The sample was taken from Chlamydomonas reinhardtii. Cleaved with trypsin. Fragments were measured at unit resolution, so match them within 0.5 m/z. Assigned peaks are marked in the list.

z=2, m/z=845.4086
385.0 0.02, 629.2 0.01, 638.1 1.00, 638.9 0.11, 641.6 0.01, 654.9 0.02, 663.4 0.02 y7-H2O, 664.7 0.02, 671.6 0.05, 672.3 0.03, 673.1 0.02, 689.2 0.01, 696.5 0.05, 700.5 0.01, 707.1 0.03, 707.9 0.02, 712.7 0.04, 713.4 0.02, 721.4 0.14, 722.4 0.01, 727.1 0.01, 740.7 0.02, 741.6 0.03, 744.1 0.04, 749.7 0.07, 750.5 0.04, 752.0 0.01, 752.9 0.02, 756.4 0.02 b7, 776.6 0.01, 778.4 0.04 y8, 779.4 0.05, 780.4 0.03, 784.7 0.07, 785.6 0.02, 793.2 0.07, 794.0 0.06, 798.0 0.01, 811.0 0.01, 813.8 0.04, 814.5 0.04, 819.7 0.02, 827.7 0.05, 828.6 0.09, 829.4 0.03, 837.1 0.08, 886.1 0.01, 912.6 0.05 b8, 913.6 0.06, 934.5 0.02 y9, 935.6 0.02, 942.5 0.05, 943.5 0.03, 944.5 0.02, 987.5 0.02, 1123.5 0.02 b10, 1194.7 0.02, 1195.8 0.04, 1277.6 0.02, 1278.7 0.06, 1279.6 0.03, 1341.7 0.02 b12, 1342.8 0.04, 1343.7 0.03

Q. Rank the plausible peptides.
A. VSLINNDRPNAM[+15.9949]VGSS
Chance of being right: 0.99

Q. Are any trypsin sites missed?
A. The peptide contains none.

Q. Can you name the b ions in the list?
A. b7, b8, b10 and b12.

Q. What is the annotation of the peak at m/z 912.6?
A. The ion b8 accounts for m/z 912.6: the first 8 residues (VSLINNDR), charge 1+.